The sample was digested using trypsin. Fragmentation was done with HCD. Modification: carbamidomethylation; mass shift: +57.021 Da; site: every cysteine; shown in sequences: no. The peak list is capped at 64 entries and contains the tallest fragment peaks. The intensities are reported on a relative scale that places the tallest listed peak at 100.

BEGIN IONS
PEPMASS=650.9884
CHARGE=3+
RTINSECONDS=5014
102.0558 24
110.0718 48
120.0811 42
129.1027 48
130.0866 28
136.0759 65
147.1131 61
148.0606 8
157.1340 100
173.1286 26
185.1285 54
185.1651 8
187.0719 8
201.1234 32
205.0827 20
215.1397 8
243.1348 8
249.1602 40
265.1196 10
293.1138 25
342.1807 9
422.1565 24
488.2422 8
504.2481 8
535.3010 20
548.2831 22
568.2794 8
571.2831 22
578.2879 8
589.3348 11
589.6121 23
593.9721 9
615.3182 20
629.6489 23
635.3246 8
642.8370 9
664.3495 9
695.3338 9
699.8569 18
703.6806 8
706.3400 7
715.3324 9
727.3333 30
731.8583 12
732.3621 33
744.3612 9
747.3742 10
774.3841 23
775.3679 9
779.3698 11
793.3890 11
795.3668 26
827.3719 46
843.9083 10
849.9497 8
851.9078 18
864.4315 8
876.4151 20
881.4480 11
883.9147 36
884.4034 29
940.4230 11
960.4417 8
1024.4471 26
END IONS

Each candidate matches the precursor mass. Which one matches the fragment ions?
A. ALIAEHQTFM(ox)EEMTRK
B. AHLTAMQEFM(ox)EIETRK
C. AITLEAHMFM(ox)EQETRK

Option A. Looking at matched b and y ions, we get 9 for A, 1 for B and 3 for C.

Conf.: confident, 99%
Matched peaks: {"imm E": 102.0558, "imm H": 110.0718, "imm F": 120.0811, "y1-H2O": 129.1027, "y1-NH3": 130.0866, "y1": 147.1131, "a2": 157.1340, "b2": 185.1285, "y4": 535.3010, "y14+++": 589.6121, "parent-CH4SO+++": 629.6489, "y5": 664.3495, "y11-CH4SO++": 695.3338, "y11++": 727.3333, "y6": 793.3890, "y13++": 827.3719, "y14++": 883.9147, "y7": 940.4230}